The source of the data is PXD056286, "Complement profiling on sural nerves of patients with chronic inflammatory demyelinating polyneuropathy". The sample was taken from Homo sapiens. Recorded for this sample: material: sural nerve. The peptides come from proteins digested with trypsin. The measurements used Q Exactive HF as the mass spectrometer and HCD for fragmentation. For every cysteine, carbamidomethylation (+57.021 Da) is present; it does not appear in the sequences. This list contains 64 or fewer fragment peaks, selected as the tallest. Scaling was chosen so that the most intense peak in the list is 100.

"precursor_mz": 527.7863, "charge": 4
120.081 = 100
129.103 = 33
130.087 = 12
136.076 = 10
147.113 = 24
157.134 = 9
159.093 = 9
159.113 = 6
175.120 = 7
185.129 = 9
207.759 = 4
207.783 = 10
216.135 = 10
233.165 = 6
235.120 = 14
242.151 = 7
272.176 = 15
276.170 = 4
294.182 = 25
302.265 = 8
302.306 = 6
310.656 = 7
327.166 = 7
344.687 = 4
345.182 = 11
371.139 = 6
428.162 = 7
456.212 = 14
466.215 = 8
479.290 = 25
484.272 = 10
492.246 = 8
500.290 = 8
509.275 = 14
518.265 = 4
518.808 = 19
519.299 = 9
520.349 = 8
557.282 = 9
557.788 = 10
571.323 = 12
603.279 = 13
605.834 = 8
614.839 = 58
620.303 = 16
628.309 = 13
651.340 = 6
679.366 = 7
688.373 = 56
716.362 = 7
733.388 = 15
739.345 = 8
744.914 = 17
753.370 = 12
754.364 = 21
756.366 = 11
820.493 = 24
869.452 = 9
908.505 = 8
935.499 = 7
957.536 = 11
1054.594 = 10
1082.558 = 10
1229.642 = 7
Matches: {"SKEFQLFSSPHGKDLLFK": 0.99}
Mods: none | Chemical formula: C99H150N24O27 | Calculated mass: 2107.1102 Da | Intensity explained: 56% | Bonds covered: 10 of 17 | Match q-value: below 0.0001 | Protein: Serotransferrin (TF, P02787) | Species: Homo sapiens | Measured neutral mass: 2107.116 Da | Stretches of unproven order: S1-K2, E3-F4, S9-H11, G12-D14
Peaks accounted for: 120.08: imm. F | 129.10: y_1-H2O+ | 130.09: y_1-NH3+ | 147.11: y_1+ | 216.14: b_2+ | 235.12: int(PH) | 242.15: int(QL) | 276.17: y_2-H2O+ | 294.18: y_2+ | 310.66: b_5++ | 327.17: b_3-H2O+ | 492.25: b_4+ | 518.27: int(EFQL) | 520.35: y_4+ | 571.32: y_10++ | 603.28: b_5-NH3+ | 605.83: y_11-H2O++ | 614.84: y_11++ | 620.30: b_5+ | 679.37: y_12-H2O++ | 688.37: y_12++ | 716.36: b_6-NH3+ | 733.39: b_6+ | 744.91: y_13++ | 820.49: y_7+